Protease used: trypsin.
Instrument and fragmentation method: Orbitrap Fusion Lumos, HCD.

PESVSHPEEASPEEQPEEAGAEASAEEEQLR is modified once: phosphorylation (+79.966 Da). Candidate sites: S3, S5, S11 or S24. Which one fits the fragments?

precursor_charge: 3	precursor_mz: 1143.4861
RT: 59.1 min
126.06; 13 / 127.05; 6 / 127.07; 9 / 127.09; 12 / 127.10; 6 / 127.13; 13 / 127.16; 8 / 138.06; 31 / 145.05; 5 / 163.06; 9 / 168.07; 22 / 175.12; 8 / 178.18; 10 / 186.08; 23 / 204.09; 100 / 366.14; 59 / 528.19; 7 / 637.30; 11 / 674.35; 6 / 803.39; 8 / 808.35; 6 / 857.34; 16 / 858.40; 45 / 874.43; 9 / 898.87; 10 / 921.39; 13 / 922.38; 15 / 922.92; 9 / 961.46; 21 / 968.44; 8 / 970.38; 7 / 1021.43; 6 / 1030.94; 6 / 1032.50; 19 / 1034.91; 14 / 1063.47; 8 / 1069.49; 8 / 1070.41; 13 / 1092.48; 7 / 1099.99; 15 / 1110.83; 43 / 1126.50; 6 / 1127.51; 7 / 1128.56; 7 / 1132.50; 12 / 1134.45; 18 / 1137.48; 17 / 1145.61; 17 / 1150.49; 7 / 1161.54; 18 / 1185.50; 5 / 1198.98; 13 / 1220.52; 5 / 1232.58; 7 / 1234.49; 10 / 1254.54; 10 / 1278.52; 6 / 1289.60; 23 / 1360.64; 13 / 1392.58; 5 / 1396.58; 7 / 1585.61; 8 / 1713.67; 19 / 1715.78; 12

The modification is on S11: PESVSHPEEAS(ph)PEEQPEEAGAEASAEEEQLR. b6 at 637.30, b10 at 1063.47 and y25²⁺ at 1396.58 can be explained by S11 but not by S5. The ion evidence from b6 at 637.30, b10 at 1063.47 and y25²⁺ at 1396.58 matches a modified S11 and not a modification on S3. On the basis of y16²⁺ at 858.40, y8 at 961.46 and y12 at 1289.60, the site that fits is S11, not S24.

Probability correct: 0.98
Annotation: {"y16²⁺": 858.40, "precursor-H3PO4³⁺": 1110.83, "y12": 1289.60, "y8": 961.46, "b15": 1713.67, "y9": 1032.50, "y10": 1161.54, "b21²⁺": 1134.45, "precursor-H2O³⁺": 1137.48, "b15²⁺": 857.34, "y20²⁺": 1099.99, "b18²⁺": 1034.91, "b22²⁺": 1198.98, "y13": 1360.64, "b11-H3PO4": 1132.50, "y16": 1715.78, "b6": 637.30, "b23²⁺": 1234.49, "y7": 874.43, "y1": 175.12, "b14": 1585.61, "y6": 803.39, "b10": 1063.47, "y11": 1232.58, "y25²⁺": 1396.58, "b17²⁺": 970.38, "b15-H3PO4²⁺": 808.35, "b19-H3PO4²⁺": 1021.43, "y5": 674.35, "b23-H3PO4²⁺": 1185.50}